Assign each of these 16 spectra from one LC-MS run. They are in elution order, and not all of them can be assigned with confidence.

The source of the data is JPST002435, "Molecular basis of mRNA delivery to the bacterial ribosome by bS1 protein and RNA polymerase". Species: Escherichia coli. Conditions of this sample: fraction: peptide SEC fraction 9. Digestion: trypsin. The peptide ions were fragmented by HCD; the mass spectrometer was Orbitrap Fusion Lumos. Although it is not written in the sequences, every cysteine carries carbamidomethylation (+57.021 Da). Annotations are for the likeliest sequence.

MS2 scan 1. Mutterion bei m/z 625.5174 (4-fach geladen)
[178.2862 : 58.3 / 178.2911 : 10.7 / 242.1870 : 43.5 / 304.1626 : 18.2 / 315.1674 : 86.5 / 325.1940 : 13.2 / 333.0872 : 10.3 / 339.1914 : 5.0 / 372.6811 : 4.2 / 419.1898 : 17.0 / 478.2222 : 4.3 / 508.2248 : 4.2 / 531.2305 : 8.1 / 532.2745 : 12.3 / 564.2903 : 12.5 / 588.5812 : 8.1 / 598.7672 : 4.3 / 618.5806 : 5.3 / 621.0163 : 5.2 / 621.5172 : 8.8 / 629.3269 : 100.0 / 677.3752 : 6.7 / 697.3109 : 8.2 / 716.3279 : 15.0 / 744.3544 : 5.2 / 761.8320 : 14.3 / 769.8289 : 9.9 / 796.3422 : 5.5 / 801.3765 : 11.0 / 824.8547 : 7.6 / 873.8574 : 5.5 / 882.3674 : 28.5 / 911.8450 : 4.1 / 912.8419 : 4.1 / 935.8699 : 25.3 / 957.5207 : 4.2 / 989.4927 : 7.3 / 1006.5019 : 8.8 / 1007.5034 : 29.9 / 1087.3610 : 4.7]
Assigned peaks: 304.1626 y(2) +ER; 419.1898 y(3) +D; 532.2745 y(4) +I; 629.3269 y(5) +P; 315.1674 y(5)++; 744.3544 y(6) +D; 372.6811 y(6)++; 801.3765 y(7) +G; 911.8450 y(15)++; 564.2903 b(5); 677.3752 b(6) +I; 339.1914 b(6)++; 769.8289 b(13)++; 935.8699 b(16)++ +CGD; 621.0163 parent-H2O++++; 333.0872 int CGD
Sequence: LNHQAISATH[Oxidation]CCECGDPIDER (prob. 0.35)

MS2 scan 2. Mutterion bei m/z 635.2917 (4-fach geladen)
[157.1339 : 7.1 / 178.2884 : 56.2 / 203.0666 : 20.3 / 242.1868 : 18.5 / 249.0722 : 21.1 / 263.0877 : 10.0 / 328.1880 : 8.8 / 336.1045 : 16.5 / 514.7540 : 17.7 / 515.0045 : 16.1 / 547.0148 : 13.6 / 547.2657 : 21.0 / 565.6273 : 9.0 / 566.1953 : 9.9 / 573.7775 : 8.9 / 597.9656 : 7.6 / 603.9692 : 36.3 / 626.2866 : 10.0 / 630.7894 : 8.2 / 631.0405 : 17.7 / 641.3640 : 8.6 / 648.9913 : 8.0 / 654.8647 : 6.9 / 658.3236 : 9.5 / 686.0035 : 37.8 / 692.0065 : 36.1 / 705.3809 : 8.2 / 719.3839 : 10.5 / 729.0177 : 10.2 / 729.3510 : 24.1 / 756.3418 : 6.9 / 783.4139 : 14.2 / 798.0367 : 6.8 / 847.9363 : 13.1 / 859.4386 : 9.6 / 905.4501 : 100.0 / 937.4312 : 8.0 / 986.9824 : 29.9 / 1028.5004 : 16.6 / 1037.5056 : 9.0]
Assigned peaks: -
Sequence: none found

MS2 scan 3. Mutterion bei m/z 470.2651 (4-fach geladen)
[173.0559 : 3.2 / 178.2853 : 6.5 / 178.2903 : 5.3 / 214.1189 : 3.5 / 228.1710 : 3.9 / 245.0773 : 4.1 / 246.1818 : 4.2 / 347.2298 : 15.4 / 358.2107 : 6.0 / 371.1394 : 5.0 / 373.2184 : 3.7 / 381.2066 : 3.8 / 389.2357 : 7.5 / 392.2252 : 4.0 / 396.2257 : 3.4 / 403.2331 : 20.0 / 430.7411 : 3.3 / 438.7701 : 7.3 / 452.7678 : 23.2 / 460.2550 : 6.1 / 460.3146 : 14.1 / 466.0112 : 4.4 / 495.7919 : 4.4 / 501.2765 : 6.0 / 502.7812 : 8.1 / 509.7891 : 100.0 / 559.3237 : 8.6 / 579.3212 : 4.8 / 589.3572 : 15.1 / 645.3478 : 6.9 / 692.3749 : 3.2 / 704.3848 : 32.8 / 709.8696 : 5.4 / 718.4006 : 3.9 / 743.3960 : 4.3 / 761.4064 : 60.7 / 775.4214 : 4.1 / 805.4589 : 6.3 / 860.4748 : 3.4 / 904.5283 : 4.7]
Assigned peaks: 246.1818 y(2) +VK; 347.2298 y(3) +T; 460.3146 y(4) +I; 589.3572 y(5) +E; 704.3848 y(6) +D; 761.4064 y(7) +G; 381.2066 y(7)++; 860.4748 y(8) +V; 430.7411 y(8)++; 228.1710 b(2) +VK; 692.3749 b(6); 805.4589 b(7) +I; 403.2331 b(7)++; 904.5283 b(8) +V; 452.7678 b(8)++; 509.7891 b(9)++ +N; 559.3237 b(10)++ +V; 373.2184 b(10)+++; 392.2252 b(11)+++ +G; 645.3478 b(12)++ +D; 709.8696 b(13)++ +E; 743.3960 y(7)-H2O; 501.2765 b(9)-NH3++; 579.3212 b(11)-NH3++; 466.0112 parent-NH3++++; 173.0559 int GD; 214.1189 int VN; 245.0773 int DE
Sequence: VKHPSE[Methyl]IVNVGDEITVK (prob. 0.70) / VK[Methyl]HPSEIVNVGDEITVK (prob. 0.10)

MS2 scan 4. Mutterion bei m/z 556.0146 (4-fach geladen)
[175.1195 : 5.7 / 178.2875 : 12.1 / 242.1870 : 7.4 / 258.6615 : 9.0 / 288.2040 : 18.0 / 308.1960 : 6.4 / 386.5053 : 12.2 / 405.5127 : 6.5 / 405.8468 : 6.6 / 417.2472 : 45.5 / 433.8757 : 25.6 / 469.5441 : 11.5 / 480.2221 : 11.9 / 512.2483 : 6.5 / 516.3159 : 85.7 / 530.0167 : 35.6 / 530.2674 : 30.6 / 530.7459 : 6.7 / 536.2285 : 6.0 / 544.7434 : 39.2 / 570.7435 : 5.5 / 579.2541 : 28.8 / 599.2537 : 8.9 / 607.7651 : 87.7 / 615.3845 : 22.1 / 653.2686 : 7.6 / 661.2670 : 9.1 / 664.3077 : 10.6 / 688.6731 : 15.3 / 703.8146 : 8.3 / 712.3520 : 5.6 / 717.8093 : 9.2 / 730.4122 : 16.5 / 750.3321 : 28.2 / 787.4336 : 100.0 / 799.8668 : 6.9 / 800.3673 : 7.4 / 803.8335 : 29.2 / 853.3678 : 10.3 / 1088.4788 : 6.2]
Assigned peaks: -
Sequence: unassigned

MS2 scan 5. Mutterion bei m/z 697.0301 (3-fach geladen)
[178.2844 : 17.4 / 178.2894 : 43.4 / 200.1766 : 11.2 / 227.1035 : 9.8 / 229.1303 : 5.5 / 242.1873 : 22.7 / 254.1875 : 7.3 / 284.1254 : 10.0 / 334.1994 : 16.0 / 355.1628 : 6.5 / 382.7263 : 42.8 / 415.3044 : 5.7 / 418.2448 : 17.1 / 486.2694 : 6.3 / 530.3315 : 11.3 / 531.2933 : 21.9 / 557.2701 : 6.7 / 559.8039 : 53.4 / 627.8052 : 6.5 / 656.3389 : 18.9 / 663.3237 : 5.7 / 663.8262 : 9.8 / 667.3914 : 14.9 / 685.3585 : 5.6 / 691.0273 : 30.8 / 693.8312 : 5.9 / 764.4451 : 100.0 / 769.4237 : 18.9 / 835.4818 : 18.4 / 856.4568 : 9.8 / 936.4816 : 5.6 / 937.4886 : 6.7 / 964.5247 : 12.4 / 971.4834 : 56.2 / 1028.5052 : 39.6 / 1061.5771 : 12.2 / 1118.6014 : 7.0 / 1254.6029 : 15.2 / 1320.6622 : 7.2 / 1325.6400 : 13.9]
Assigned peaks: 415.3044 y(3) +ILR[Methyl]; 530.3315 y(4) +D; 667.3914 y(5) +H; 334.1994 y(5)++; 764.4451 y(6) +P; 382.7263 y(6)++; 835.4818 y(7) +A; 418.2448 y(7)++; 964.5247 y(8) +E; 1061.5771 y(9) +P; 531.2933 y(9)++; 1118.6014 y(10) +G; 559.8039 y(10)++; 1320.6622 y(12) +SD; 557.2701 b(5); 656.3389 b(6) +V; 769.4237 b(7) +I; 856.4568 b(8) +S; 971.4834 b(9) +D; 1028.5052 b(10) +G; 1254.6029 b(12) +PE; 627.8052 b(12)++; 1325.6400 b(13) +A; 663.3237 b(13)++; 691.0273 parent-H2O+++; 227.1035 int PE; 284.1254 int GPE; 355.1628 int GPEA
Sequence: VERGDVISDGPEAPHDILR[Methyl] (prob. 0.55) / VERGDVISDGPEAPHD[Methyl]ILR (prob. 0.30)

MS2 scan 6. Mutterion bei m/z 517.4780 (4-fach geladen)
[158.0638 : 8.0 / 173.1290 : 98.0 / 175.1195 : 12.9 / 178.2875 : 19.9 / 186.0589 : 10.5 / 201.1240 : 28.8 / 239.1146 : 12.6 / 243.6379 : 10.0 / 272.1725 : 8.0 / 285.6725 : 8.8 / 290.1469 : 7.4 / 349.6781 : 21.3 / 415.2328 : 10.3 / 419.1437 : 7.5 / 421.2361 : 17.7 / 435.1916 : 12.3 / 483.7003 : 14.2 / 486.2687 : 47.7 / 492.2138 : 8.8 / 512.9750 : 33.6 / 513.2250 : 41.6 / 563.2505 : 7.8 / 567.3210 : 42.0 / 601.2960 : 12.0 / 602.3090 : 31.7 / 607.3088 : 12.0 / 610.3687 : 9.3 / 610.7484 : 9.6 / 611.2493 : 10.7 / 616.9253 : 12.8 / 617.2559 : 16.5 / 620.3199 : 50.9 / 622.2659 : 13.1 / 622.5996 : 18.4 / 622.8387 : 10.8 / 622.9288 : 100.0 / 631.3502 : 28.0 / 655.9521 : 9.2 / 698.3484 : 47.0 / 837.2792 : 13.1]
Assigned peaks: -
Sequence: not identified

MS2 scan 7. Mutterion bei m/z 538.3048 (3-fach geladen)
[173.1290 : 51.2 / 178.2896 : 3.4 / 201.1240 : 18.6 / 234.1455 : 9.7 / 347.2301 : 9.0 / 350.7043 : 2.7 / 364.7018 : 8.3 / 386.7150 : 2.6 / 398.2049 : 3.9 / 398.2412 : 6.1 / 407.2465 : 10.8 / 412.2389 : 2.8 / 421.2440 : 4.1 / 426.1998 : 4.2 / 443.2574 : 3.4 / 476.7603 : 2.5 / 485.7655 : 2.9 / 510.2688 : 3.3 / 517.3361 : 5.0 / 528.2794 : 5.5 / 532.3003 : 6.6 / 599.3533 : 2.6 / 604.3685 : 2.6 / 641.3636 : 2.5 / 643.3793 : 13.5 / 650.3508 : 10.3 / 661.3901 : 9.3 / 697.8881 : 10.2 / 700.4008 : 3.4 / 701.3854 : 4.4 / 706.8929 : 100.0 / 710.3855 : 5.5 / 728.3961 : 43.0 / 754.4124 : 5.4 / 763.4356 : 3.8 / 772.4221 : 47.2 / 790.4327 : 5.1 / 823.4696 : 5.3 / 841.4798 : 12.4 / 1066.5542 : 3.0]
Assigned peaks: 234.1455 y(2) +SK; 347.2301 y(3) +L; 517.3361 y(5) +GI; 604.3685 y(6) +S; 661.3901 y(7) +G; 772.4221 y(8) +E[Dehydrated]; 386.7150 y(8)++; 443.2574 y(9)++ +I; 650.3508 y(12)++ +REE; 706.8929 y(13)++ +L; 763.4356 y(14)++ +L; 201.1240 b(2) +SL; 599.3533 b(5) +LRE; 728.3961 b(6) +E; 364.7018 b(6)++; 841.4798 b(7) +I; 421.2440 b(7)++; 476.7603 b(8)++ +E[Dehydrated]; 643.3793 y(7)-H2O; 754.4124 y(8)-H2O; 697.8881 y(13)-H2O++; 710.3855 b(6)-H2O; 823.4696 b(7)-H2O; 412.2389 b(7)-H2O++; 173.1290 a(2); 700.4008 a(6); 532.3003 parent-H2O+++; 528.2794 int LREE
Sequence: SLLREEIE[Dehydrated]GSGILSK (prob. 0.85)

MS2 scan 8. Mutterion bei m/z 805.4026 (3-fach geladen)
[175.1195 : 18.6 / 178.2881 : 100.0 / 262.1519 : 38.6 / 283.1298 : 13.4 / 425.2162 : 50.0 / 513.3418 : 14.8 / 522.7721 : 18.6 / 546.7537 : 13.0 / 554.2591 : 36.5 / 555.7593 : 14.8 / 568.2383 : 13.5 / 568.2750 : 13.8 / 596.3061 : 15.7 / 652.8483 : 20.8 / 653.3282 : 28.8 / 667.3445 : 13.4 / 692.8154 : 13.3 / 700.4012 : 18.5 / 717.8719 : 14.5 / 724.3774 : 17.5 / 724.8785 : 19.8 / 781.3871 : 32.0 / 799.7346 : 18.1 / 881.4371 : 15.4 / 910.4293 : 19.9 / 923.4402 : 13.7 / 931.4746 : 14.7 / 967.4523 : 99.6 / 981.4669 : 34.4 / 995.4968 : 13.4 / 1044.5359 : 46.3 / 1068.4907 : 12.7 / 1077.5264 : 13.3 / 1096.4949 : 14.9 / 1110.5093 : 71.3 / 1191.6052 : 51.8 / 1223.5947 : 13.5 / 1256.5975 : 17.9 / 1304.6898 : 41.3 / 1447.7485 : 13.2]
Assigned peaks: -
Sequence: unknown

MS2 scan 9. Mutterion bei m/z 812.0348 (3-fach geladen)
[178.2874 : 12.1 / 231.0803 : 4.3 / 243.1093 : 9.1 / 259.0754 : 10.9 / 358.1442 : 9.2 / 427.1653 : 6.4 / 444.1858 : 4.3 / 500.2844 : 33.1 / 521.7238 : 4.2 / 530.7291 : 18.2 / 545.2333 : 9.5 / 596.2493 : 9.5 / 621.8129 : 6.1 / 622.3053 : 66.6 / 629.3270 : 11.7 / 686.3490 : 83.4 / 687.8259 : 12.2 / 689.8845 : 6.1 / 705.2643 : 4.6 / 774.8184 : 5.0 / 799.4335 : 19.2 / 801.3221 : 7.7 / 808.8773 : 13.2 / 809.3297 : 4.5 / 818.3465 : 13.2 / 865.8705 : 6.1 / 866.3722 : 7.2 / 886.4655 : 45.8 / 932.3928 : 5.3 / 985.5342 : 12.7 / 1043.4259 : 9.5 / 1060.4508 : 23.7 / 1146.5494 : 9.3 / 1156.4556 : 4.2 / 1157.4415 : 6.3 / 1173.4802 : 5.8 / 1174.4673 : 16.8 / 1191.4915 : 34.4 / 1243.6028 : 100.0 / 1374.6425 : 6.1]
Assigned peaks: -
Sequence: not identified

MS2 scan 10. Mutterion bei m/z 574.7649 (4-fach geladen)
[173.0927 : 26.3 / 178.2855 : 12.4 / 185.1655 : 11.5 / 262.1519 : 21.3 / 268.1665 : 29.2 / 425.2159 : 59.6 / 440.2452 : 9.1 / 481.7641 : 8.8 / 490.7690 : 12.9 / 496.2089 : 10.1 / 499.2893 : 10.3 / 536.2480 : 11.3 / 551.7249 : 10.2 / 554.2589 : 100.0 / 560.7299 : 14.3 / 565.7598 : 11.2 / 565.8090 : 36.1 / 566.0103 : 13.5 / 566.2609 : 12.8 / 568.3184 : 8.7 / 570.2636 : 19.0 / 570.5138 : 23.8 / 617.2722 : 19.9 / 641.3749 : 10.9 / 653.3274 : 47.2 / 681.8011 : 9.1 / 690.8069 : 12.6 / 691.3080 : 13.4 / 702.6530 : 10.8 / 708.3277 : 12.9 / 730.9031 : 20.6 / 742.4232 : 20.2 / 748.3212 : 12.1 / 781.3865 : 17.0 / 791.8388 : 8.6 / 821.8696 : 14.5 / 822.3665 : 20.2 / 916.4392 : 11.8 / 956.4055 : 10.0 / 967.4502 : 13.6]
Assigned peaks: 262.1519 y(2) +SR; 425.2159 y(3) +Y; 554.2589 y(4) +E; 653.3274 y(5) +V; 781.3865 y(6) +Q; 967.4502 y(8) +GE; 560.7299 y(9)++ +E[Cation:Al]; 617.2722 y(10)++ +L; 690.8069 y(11)++ +F; 748.3212 y(12)++ +D; 791.8388 y(13)++ +S; 956.4055 y(17)++; 173.0927 b(2) +AT; 499.2893 b(5) +IVN; 916.4392 b(10); 536.2480 y(4)-H2O; 551.7249 y(9)-H2O++; 681.8011 y(11)-H2O++; 268.1665 b(3)-H2O; 570.2636 parent-H2O++++; 570.5138 parent-NH3++++; 691.3080 y(11)++ 13C
Sequence: ATIVNAGSSDFLEGEQVEYSR plus an aluminium ion in place of three protons (+23.958 Da), site not determined (prob. 0.90)

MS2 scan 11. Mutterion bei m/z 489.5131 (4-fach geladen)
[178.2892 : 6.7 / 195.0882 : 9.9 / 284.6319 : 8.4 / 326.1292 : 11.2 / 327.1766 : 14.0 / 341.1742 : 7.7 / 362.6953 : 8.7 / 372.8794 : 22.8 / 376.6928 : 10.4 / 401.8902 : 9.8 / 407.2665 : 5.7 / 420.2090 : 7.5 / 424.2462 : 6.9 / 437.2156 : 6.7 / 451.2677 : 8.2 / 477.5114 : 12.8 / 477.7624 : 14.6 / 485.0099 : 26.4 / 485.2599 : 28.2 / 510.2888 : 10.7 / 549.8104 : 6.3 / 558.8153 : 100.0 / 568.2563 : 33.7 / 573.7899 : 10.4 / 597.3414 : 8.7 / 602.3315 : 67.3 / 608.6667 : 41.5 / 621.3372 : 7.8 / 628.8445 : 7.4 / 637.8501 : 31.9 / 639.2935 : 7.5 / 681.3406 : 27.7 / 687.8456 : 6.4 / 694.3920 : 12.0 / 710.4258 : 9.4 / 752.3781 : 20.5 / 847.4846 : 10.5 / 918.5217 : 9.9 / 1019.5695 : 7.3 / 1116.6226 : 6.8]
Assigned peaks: 407.2665 y(3) +FLK; 597.3414 y(4) +W[Trp->Kynurenin]; 710.4258 y(5) +I; 847.4846 y(6) +H; 424.2462 y(6)++; 918.5217 y(7) +A; 1019.5695 y(8) +T; 510.2888 y(8)++; 1116.6226 y(9) +P; 558.8153 y(9)++; 372.8794 y(9)+++; 602.3315 y(10)++ +S; 401.8902 y(10)+++; 637.8501 y(11)++ +A; 694.3920 y(12)++ +L; 608.6667 y(16)+++; 326.1292 b(3) +MGH; 568.2563 b(5) +IE; 284.6319 b(5)++; 681.3406 b(6) +L; 341.1742 b(6)++; 752.3781 b(7) +A; 376.6928 b(7)++; 420.2090 b(8)++ +S; 549.8104 y(9)-H2O++; 628.8445 y(11)-H2O++; 485.0099 parent-H2O++++; 485.2599 parent-NH3++++; 195.0882 int GH; 437.2156 int GHIE
Sequence: MGHIELASPTAHIW[Trp->Kynurenin]FLK (prob. 0.90)

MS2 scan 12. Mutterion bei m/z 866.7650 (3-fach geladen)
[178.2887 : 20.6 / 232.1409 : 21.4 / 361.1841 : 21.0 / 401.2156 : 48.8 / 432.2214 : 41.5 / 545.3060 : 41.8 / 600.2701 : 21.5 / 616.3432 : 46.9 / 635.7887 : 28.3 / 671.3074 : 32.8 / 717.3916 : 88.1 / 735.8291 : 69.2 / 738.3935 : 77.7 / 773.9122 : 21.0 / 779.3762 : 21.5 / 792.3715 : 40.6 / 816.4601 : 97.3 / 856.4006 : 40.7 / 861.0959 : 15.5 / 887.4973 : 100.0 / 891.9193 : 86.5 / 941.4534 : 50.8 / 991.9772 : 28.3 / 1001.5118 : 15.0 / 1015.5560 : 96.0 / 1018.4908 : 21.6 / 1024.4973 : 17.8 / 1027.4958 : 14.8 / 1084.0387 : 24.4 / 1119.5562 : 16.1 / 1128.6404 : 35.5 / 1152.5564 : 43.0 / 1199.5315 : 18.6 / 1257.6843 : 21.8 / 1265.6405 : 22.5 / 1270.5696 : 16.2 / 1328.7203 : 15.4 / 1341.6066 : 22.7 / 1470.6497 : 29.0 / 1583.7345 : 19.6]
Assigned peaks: 232.1409 y(2) +GR; 361.1841 y(3) +E; 432.2214 y(4) +A; 545.3060 y(5) +I; 616.3432 y(6) +A; 717.3916 y(7) +T; 816.4601 y(8) +V; 887.4973 y(9) +A; 1015.5560 y(10) +Q; 1128.6404 y(11) +L; 1257.6843 y(12) +E; 1328.7203 y(13) +A; 1199.5315 b(9); 600.2701 b(9)++; 1270.5696 b(10) +A; 635.7887 b(10)++; 1341.6066 b(11) +A; 671.3074 b(11)++; 1470.6497 b(12) +E; 735.8291 b(12)++; 1583.7345 b(13) +L; 792.3715 b(13)++; 856.4006 b(14)++ +Q; 891.9193 b(15)++ +A; 941.4534 b(16)++ +V; 991.9772 b(17)++ +T; 1027.4958 b(18)++ +A; 1084.0387 b(19)++ +I; 1119.5562 b(20)++ +A; 1018.4908 b(18)-H2O++; 861.0959 parent-NH3+++
Sequence: ERQE[Methyl]QQEQEAAELQAVTAIAEGR (prob. 0.20) / E[Methyl]RQEQQEQEAAELQAVTAIAEGR (prob. 0.20) / ERQEQQE[Methyl]QEAAELQAVTAIAEGR (prob. 0.15) / ERQEQQEQE[Methyl]AAELQAVTAIAEGR (prob. 0.15)

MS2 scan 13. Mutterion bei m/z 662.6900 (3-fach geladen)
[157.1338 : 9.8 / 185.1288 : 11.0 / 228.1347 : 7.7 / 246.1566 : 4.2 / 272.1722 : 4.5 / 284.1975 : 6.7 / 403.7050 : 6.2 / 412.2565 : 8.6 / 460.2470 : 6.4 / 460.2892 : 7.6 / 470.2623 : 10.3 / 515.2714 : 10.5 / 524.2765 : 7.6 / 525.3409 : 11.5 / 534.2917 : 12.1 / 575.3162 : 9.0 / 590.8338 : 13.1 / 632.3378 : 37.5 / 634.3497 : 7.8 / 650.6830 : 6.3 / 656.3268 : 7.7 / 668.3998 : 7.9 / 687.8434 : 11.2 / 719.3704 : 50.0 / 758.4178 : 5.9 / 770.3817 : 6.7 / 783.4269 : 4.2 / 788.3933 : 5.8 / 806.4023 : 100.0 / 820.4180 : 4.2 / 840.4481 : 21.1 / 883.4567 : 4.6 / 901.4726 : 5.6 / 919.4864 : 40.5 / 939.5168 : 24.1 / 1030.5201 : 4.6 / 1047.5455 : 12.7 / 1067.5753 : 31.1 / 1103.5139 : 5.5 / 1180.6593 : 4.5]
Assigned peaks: 246.1566 y(2) +AR; 460.2892 y(4) +TL; 575.3162 y(5) +D; 632.3378 y(6) +G; 719.3704 y(7) +S; 806.4023 y(8) +S; 403.7050 y(8)++; 919.4864 y(9) +I; 460.2470 y(9)++; 1047.5455 y(10) +Q; 524.2765 y(10)++; 901.4726 y(17)++; 185.1288 b(2) +AI; 284.1975 b(3) +V; 412.2565 b(4) +Q; 525.3409 b(5) +L; 668.3998 b(6) +E[Methyl]; 783.4269 b(7) +D; 840.4481 b(8) +G; 939.5168 b(9) +V; 1067.5753 b(10) +Q; 1180.6593 b(11) +I; 788.3933 y(8)-H2O; 1030.5201 y(10)-NH3; 515.2714 y(10)-H2O++; 157.1338 a(2); 228.1347 int VQ
Sequence: AIVQLE[Methyl]DGVQISSGDTLAR (prob. 0.85)

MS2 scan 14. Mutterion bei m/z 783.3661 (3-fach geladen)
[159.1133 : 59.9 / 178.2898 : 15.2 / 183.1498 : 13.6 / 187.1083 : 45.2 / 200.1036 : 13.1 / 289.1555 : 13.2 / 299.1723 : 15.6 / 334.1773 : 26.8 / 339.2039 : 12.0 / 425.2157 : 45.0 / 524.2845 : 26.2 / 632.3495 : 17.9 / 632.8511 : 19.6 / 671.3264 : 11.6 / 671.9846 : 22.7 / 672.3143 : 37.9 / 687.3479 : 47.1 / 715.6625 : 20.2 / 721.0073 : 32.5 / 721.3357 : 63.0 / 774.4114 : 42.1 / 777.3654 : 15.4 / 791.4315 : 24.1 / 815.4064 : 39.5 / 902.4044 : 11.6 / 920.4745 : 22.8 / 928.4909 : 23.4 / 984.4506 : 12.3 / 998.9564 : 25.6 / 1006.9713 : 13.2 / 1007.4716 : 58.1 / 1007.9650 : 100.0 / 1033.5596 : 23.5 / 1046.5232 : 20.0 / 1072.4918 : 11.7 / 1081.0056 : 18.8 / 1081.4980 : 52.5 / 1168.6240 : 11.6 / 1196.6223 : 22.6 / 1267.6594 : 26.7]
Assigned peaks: 425.2157 y(3) +SYR; 524.2845 y(4) +V; 687.3479 y(5) +Y; 815.4064 y(6) +Q; 928.4909 y(7) +L; 1081.4980 y(8) +E[Cation:Al]; 1007.9650 y(17)++; 672.3143 y(17)+++; 721.3357 y(18)+++ +F; 187.1083 b(2) +SV; 334.1773 b(3) +F; 998.9564 y(17)-H2O++; 1072.4918 y(18)-H2O++; 159.1133 a(2); 777.3654 parent-H2O+++; 339.2039 int PIQ
Sequence: SVFPIQSYSGNSELQYVSYR and an aluminium ion in place of three protons (+23.958 Da), position not fixed by the fragments (prob. 0.40)

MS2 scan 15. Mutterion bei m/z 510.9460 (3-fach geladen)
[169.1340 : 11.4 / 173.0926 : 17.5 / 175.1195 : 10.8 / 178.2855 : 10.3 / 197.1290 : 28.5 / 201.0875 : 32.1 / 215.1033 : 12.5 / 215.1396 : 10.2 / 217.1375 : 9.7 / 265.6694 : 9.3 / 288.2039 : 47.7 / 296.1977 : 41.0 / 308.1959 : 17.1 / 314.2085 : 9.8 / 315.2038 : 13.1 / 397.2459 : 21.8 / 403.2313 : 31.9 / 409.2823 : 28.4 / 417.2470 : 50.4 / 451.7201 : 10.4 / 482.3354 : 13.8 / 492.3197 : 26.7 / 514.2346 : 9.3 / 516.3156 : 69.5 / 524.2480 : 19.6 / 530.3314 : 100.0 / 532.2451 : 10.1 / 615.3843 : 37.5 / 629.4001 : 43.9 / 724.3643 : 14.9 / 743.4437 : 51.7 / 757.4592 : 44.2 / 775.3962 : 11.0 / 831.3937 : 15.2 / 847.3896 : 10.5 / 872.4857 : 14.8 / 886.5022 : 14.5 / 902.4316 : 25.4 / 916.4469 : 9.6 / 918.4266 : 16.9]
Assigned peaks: -
Sequence: unassigned

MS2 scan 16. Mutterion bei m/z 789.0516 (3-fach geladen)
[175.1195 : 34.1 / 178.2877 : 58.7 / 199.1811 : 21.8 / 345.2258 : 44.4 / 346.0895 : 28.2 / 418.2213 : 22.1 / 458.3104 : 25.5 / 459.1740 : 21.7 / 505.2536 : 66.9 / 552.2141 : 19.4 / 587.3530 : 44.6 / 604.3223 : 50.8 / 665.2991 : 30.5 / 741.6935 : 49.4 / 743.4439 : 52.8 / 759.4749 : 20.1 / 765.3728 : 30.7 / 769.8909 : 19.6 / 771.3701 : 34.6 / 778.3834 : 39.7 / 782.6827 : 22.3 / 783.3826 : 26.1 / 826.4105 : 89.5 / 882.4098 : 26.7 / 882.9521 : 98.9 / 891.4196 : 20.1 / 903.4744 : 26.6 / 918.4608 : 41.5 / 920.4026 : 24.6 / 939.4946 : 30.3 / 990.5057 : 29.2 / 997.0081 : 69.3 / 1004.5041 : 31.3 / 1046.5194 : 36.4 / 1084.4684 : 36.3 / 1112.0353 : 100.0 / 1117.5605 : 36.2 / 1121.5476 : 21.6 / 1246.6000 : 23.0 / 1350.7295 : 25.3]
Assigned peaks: 175.1195 y(1) +R; 891.4196 y(8); 1004.5041 y(9) +L; 826.4105 y(14)++; 882.9521 y(15)++ +L; 939.4946 y(16)++ +L; 997.0081 y(17)++ +D; 1112.0353 y(19)++ +N[Deamidated]D; 741.6935 y(19)+++; 765.3728 y(20)+++ +A; 783.3826 parent-NH3+++; 346.0895 int N[Deamidated]DD; 459.1740 int N[Deamidated]DDL
Sequence: AAN[Deamidated]DDLLNSFWLLDSEKGEAR (prob. 0.85)